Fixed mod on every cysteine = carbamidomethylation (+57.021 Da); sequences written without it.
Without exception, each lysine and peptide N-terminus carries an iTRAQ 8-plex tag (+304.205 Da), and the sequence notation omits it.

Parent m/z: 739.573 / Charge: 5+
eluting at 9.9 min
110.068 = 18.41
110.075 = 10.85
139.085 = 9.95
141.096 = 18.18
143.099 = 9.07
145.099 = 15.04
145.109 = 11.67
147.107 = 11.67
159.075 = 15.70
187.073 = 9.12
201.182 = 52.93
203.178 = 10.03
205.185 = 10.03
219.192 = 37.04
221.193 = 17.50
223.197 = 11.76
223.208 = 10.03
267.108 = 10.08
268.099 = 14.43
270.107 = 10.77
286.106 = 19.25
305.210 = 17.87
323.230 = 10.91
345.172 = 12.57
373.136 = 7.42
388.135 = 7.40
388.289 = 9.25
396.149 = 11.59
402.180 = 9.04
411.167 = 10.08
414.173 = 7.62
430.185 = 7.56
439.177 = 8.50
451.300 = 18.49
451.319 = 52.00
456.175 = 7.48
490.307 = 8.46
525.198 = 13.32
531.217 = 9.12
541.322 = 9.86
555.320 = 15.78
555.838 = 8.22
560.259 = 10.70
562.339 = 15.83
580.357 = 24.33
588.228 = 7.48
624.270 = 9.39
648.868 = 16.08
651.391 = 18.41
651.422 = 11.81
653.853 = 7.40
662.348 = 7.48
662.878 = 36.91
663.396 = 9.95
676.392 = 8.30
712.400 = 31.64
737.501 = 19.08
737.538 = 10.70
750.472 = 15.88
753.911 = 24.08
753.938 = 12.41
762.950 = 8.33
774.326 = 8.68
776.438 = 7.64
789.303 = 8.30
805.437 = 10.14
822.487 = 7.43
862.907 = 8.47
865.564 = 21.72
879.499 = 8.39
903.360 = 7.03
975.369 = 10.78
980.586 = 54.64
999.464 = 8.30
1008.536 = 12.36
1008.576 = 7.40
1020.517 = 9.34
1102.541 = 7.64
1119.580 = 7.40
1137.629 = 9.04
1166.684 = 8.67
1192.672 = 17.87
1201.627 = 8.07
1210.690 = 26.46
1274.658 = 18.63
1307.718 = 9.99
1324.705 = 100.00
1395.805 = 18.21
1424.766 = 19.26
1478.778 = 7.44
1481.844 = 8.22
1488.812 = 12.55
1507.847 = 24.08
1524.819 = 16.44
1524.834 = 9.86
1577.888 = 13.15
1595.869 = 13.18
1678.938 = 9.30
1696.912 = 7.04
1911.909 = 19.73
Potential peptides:
1. KQDETNVTATSN[Deamidated]AGETYHEEEVAEK, probability 70%
2. KQDETNVTATSNAGETYHEEEVAEK as its M+1 isotope, probability 20%
Either deamidation, or the instrument picked a heavier isotope.
Protein: Uncharacterized protein (Ahy_A09g045038, A0A445BLD8)
Residues: 529-553
Protein's organism: Arachis hypogaea
Neutral mass: 3692.829 Da
Peak identities for the first candidate:
imm. H	110.068
cleaved tag	305.210
internal HEE	396.149
y1	451.319
internal ETYH	531.217
b4 2+	555.320
y2-H2O	562.339
y2	580.357
y3	651.391
b6-H2O 2+	653.853
b6 2+	662.878
b7 2+	712.400
b1	737.501
y4	750.472
b8-H2O 2+	753.911
y12 2+	862.907
b2	865.564
y5	879.499
b3	980.586
y15 2+	999.464
y6	1008.536
y7-H2O	1119.580
b5-H2O	1192.672
b5	1210.690
y8	1274.658
b6-NH3	1307.718
b6	1324.705
b8	1524.834
b9-H2O	1577.888
b9	1595.869
b10-H2O	1678.938
b10	1696.912

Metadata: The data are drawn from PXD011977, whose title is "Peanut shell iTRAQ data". Derived from Arachis hypogaea. Conditions of this sample: run type: fraction series; material: shell; extract: high-pH reversed-phase peptide fraction; itraq channels: mixed treatment conditions. Proteins were digested with trypsin. Instrument: TripleTOF 5600.